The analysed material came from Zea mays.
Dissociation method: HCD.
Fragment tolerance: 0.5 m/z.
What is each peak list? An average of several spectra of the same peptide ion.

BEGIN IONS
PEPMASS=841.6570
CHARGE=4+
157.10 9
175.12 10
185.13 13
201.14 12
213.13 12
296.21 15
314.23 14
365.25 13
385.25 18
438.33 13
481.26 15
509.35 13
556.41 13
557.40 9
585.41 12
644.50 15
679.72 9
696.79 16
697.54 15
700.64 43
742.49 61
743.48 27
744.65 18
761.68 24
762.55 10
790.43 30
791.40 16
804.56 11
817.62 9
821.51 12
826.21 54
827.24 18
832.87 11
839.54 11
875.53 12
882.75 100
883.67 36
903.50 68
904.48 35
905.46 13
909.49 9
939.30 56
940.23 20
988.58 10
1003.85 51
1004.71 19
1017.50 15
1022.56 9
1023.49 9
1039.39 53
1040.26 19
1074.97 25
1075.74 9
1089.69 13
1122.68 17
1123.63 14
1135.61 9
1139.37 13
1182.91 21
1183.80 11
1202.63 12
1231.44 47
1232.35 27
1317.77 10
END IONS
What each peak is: y1+ +R 175.12, y5+ 556.41, y6+ +W 742.49, y10+ 1122.68, y13++ +ENR 761.68, y14++ +E 826.21, y15++ +I 882.75, y16++ +I 939.30, y17++ +E 1003.85, y18++ +A 1039.39, y19++ +A 1074.97, y20++ +E 1139.37, y21++ +S 1182.91, y22++ +P 1231.44, b3+ +VHQ 365.25, b6+ +YM(ox)D 790.43, b7+ +I 903.50, b11++ 644.50, y3-NH3+ 314.23, y7-H2O+ 839.54, y6+ 13C 743.48, b6+ 13C 791.40, b7+ 13C 904.48, y10+ 13C 1123.63
ID: VHQYM(ox)DIPSEAAEIIEENRPAPDWPQVGR
Estimated probability: 99%
Modifications: oxidation on M5; Elemental formula: C147H223N41O48S; Calculated mass: 3362.5990 Da; Explained intensity: 58%; Backbone bonds with an ion: 16 of 28; Residues whose order the peaks leave open: V1-Q3, Y4-D6, E17-R19, P20-D23, P25-G28